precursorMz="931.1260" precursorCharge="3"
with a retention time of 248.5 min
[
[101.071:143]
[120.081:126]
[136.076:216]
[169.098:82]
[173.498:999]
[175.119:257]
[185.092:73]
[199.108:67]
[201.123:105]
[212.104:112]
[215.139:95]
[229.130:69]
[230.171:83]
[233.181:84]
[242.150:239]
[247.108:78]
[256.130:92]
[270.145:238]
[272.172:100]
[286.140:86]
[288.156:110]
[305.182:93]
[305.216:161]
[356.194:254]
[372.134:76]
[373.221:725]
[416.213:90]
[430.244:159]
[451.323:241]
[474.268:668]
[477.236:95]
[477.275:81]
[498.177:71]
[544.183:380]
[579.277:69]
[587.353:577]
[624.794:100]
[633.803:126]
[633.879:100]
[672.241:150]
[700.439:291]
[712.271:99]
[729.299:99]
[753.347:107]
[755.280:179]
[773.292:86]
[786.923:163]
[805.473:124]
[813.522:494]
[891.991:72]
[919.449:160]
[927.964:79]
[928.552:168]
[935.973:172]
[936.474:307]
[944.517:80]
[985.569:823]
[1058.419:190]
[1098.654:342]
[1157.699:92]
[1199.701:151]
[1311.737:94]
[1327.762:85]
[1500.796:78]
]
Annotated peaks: y1 = 175.119, y3 = 373.221, y4 = 474.268, y5 = 587.353, y6 = 700.439, y7 = 813.522, y8 = 928.552, y9 = 985.569, y10 = 1098.654, y11 = 1199.701, y12 = 1327.762, y18++ = 935.973, b3 = 288.156, b4 = 416.213, b5 = 579.277, b7 = 753.347, y3-NH3 = 356.194, b3-H2O = 270.145, int PA = 169.098, int SP = 185.092, int TP = 199.108, int SL = 201.123, int PGG = 212.104, int TL = 215.139, int LQ = 242.150, int SPA = 256.130, int LGD = 286.140, int PGGC(+57.02) = 372.134, int PGGC(+57.02)GD = 544.183, imm Q = 101.071, imm Y = 136.076, y18++ isotope = 936.474
ID: SSLQYSSPAPGGC(+57.02)GDQTLGDLLLTPTR - 99%
Modifications: carbamidomethylation on C13 | Calculated monoisotopic mass: 2790.3494 Da | Error: +2.4 ppm | Matched intensity: 63% | Cleavages seen: 16 of 26 | Protein: Trifunctional purine biosynthetic protein adenosine-3 (Gart, Q64737) | Residues: 634-660 | Taxon: Mus musculus | Observed mass: 2790.356 Da | Stretches of unproven order: S1-L3, P8-A9, P10-D15, P25-T26

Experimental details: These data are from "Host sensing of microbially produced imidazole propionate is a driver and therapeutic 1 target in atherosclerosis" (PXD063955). Organism(s): Mus musculus. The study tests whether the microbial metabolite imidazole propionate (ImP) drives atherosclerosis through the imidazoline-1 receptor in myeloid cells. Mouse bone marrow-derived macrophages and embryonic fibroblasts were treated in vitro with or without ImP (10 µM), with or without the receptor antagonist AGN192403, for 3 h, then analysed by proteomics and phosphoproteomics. The sample was digested using trypsin. Instrument and fragmentation method: Orbitrap Fusion, HCD.